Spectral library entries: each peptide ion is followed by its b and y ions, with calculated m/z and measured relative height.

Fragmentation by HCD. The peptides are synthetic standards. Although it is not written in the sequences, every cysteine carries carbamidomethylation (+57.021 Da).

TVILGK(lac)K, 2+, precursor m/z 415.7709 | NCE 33
147.113 45 y1
201.123 13 b2
314.207 20 b3
347.229 38 y2
404.250 72 y3
427.292 8 b4
484.313 5 b5
517.334 100 y4
630.419 39 y5

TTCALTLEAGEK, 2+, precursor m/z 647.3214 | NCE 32
147.113 93 y1
203.103 40 b2
276.155 11 y2
333.177 32 y3
363.133 26 b3
374.198 3 y7^2
404.214 50 y4
430.740 10 y8^2
434.170 25 b4
533.257 36 y5
547.254 18 b5
648.302 81 b6
747.388 100 y7
860.472 77 y8
890.429 5 b8
931.509 12 y9
1018.487 3 b10
1091.540 86 y10

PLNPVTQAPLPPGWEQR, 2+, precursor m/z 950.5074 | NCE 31
175.119 52 y1
211.144 37 b2
303.178 17 y2
325.187 92 b3
422.240 25 b4
432.220 8 y3
521.308 18 b5
540.285 8 y9^2
575.804 1 y10^2
622.356 8 b6
675.321 12 y5
750.414 9 b7
772.374 10 y6
788.418 5 y14^2
821.452 14 b8
845.439 3 y15^2
869.426 73 y7
918.504 1 b9
982.510 4 y8
1031.588 2 b10
1079.563 100 y9
1150.600 28 y10
1278.659 14 y11
1379.707 20 y12
1478.775 4 y13
1575.828 32 y14
1597.837 1 b15
1689.871 2 y15

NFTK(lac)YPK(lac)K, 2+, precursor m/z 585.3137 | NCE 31
147.113 27 y1
262.119 22 b2
282.145 3 b4^2
304.176 2 y4^2
347.229 10 y2
363.166 6 b3
444.282 100 y3
454.758 7 y6^2
563.282 9 b4
607.345 37 y4
726.346 2 b5
807.461 19 y5
908.509 46 y6
1055.577 3 y7

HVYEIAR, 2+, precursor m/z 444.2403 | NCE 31
175.119 20 y1
237.135 55 b2
246.156 2 y2
357.184 2 b6^2
359.240 9 y3
488.283 8 y4
529.241 3 b4
642.325 1 b5
651.346 100 y5
713.362 2 b6
750.414 39 y6

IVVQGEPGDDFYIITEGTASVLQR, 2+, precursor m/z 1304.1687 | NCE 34
175.119 77 y1
213.160 59 b2
602.362 15 y5
673.399 17 y6
831.468 45 y8
960.511 19 y9
1061.559 88 y10
1174.643 100 y11
1450.790 33 y13
1597.858 21 y14
1981.987 54 y18

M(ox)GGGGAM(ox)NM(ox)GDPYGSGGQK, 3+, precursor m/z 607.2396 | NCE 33
147.113 26 y1
262.086 5 b3
319.107 2 b4
533.268 4 y6
793.384 100 y8

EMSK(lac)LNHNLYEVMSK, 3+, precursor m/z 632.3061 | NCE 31
147.113 100 y1
234.145 33 y2
261.090 7 b2
348.122 3 b3
365.185 28 y3
435.225 1 y7^2
464.254 20 y4
492.247 13 y8^2
548.238 2 b4
560.776 10 y9^2
593.296 22 y5
617.798 8 y10^2
674.340 21 y11^2
756.360 24 y6
774.398 13 y12^2
817.914 30 y13^2
869.444 10 y7
983.487 16 y8
1026.467 3 b8
1120.546 11 y9
1139.551 3 b9
1234.589 1 y10
1347.673 4 y11

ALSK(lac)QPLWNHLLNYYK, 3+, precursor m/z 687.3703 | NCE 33
147.113 26 y1
185.128 48 b2
272.160 15 b3
310.176 28 y2
473.239 20 y3
475.758 7 y7^2
587.282 20 y4
625.819 27 y9^2
682.362 9 y10^2
700.366 36 y5
730.888 100 y11^2
813.451 25 y6
938.491 13 y14^2
950.509 21 y7
1064.552 39 y8
1250.632 29 y9
1363.716 6 y10
1460.769 59 y11

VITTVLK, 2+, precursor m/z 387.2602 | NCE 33
147.113 22 y1
213.160 22 b2
260.197 45 y2
314.207 11 b3
415.255 33 b4
460.313 19 y4
561.361 100 y5
674.445 24 y6

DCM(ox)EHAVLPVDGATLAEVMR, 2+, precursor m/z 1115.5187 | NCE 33
175.119 50 y1
947.498 72 y9
1062.525 14 y10
1258.646 100 y12
1371.730 43 y13
1470.798 23 y14
1541.836 22 y15

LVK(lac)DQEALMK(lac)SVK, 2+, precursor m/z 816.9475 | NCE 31
147.113 100 y1
213.160 65 b2
246.181 11 y2
333.213 37 y3
413.276 19 b3
528.303 6 b4
533.329 51 y4
553.300 23 y9^2
656.361 13 b5
664.370 36 y5
710.871 40 y11^2
760.405 10 y12^2
777.454 31 y6
848.491 45 y7
856.441 18 b7
969.525 1 b8
977.534 38 y8
1105.592 30 y9
1220.619 46 y10
1420.735 37 y11